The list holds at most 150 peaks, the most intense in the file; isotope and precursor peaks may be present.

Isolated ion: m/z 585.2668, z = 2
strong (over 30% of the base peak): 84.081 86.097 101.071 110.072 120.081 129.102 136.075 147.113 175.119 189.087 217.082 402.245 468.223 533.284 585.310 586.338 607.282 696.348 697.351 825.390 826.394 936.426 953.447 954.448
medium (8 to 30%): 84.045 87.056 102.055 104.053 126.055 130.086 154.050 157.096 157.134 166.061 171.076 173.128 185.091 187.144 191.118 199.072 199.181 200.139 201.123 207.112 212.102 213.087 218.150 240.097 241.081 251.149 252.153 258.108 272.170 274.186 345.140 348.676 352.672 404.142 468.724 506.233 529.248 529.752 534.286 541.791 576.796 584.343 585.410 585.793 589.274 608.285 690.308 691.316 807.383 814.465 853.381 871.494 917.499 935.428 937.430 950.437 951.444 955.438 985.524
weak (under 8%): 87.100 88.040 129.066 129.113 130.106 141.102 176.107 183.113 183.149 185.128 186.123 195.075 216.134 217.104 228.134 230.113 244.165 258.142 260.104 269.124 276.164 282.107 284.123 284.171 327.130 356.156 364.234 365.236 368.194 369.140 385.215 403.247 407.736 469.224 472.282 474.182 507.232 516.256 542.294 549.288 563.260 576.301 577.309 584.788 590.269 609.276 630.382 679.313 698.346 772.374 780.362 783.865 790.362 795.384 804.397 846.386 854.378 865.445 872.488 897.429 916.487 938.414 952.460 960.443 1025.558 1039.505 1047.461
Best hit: SEQEYMQVR, probability 0.99
Molecular formula: C48H76N14O18S | Precursor mass error: +0.7 ppm | Cleavages seen: 7 of 8 | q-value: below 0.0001 | Order not shown by the fragments: S1-E2
Ions assigned: 189.09 -> a2, 696.35 -> y5, 825.39 -> y6, 468.22 -> y7-H2O++, 953.45 -> y7, 101.07 -> imm(Q), 533.28 -> y4, 217.08 -> b2, 175.12 -> y1, 402.25 -> y3, 136.08 -> imm(Y), 826.39 -> y6 M+1, 697.35 -> y5 M+1, 936.43 -> y7-NH3, 954.45 -> y7 M+1, 468.72 -> y7-H2O++ M+1, 84.05 -> imm(E-H2O), 258.11 -> internal-EQ, 274.19 -> y2, 240.10 -> internal-EQ-H2O, 937.43 -> y7-NH3 M+1, 534.29 -> y4 M+1, 345.14 -> b3, 102.06 -> imm(E), 199.07 -> b2-H2O, 104.05 -> imm(M), 348.68 -> y5++, 807.38 -> y6-H2O, 200.14 -> internal-QV-CO, 474.18 -> b4, 403.25 -> y3 M+1, 228.13 -> internal-QV, 230.11 -> internal-EQ-CO, 385.22 -> y3-NH3, 469.22 -> y7-H2O++ M+2, 129.11 -> imm(R), 327.13 -> b3-H2O, 260.10 -> internal-MQ, 516.26 -> y4-NH3

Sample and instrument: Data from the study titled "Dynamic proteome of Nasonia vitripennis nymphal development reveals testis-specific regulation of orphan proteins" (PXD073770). The sample material stems from Nasonia vitripennis. Cleavage enzyme: trypsin. MS used: Q Exactive HF.